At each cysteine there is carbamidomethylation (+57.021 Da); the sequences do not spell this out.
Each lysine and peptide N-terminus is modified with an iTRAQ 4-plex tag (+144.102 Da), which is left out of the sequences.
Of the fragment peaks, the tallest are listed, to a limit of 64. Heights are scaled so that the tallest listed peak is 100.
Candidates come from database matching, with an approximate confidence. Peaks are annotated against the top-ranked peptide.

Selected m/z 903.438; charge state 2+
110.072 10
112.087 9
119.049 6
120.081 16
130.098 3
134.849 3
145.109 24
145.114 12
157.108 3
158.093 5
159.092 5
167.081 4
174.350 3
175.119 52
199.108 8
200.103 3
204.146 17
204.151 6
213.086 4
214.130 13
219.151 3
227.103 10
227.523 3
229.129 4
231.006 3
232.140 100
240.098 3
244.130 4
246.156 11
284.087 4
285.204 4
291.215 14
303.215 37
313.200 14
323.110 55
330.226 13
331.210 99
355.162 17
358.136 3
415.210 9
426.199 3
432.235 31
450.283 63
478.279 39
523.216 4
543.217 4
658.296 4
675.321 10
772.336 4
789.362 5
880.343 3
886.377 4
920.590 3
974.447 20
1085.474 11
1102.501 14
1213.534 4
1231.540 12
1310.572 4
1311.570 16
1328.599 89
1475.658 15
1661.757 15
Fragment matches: 175.119 -> y1 +R, 246.156 -> y2 +A, 432.235 -> y3 +W, 675.321 -> y5 +NE, 789.362 -> y6 +N, 974.447 -> y8 +AN, 1102.501 -> y9 +Q, 1231.540 -> y10 +E, 1328.599 -> y11 +P, 1475.658 -> y12 +F, 232.140 -> b1 +S, 331.210 -> b2 +V, 478.279 -> b3 +F, 157.108 -> y1-H2O, 158.093 -> y1-NH3, 229.129 -> y2-NH3, 415.210 -> y3-NH3, 658.296 -> y5-NH3, 772.336 -> y6-NH3, 886.377 -> y7-NH3, 1085.474 -> y9-NH3, 1213.534 -> y10-H2O, 1311.570 -> y11-NH3, 313.200 -> b2-H2O, 204.146 -> a1, 303.215 -> a2, 450.283 -> a3, 199.108 -> int(PE-CO), 200.103 -> int(QA), 227.103 -> int(PE), 355.162 -> int(PEQ), 358.136 -> int(NNE), 426.199 -> int(PEQA), 112.087 -> immonium R-NH3, 120.081 -> immonium F, 159.092 -> immonium W, 145.109 -> intact tag
Likeliest peptide: SVFPEQANNNEWAR
ID confidence: almost certain
Formula: C76[13C]3H116N23[15N]O25 | Calculated monoisotopic mass: 1804.8614 Da | Share of listed intensity explained: 80% | Bond coverage: 11 of 13 | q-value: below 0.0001 | Precursor neutral mass: 1804.861 Da

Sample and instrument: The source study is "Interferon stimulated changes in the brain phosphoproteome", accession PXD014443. The sample derives from Mus musculus. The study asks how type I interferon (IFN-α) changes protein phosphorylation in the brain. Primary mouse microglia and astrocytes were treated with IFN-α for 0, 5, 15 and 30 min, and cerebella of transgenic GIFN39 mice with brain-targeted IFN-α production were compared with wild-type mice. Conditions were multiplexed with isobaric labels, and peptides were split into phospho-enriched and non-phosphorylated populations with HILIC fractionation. Experimental condition: material: primary astrocytes; extract: singly phosphorylated peptides; fraction: 2. Enzyme used for proteolysis: trypsin. The spectra were recorded on Q Exactive.